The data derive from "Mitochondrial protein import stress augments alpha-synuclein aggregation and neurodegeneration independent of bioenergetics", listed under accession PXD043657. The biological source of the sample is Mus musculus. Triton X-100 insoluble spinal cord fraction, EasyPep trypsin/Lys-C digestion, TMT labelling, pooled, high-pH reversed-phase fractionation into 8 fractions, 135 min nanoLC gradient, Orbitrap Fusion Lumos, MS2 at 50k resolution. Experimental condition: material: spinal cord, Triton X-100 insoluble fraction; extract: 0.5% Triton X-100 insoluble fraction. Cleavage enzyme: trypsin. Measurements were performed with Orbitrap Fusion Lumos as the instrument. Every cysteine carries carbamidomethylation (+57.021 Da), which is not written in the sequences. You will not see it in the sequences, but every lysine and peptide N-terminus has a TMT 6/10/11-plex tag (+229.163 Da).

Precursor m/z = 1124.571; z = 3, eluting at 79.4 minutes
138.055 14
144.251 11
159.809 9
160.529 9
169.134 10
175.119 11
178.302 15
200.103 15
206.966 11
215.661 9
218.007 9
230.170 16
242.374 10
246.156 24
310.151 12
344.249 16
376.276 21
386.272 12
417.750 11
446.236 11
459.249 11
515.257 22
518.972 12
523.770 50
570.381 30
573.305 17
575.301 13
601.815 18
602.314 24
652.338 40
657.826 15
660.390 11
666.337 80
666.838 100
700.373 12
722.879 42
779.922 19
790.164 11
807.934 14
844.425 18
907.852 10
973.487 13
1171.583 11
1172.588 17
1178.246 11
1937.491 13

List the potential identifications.
1. RHHQEEVGELLGQIQGCGAAQAQAQAEAR [99%]

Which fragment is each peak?
175.119 y1, 246.156 y2, 446.236 y4, 844.425 y8, 1171.583 y12, 386.272 b1, 660.390 b3, 459.249 b5 2+, 523.770 b6 2+, 573.305 b7 2+, 601.815 b8 2+, 666.337 b9 2+, 722.879 b10 2+, 807.934 b12 2+, 515.257 b6-NH3 2+, 657.826 b9-NH3 2+, 200.103 internal AQ, 230.170 cleaved tag, 602.314 b8 2+ 13C, 666.838 b9 2+ 13C

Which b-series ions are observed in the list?
b1, b3, b5, b6, b7, b8, b9, b10 and b12.

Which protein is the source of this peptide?
Neurofilament heavy polypeptide (Nefh, P19246), residues 230 to 258.

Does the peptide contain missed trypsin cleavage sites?
Missed after R1; count 1.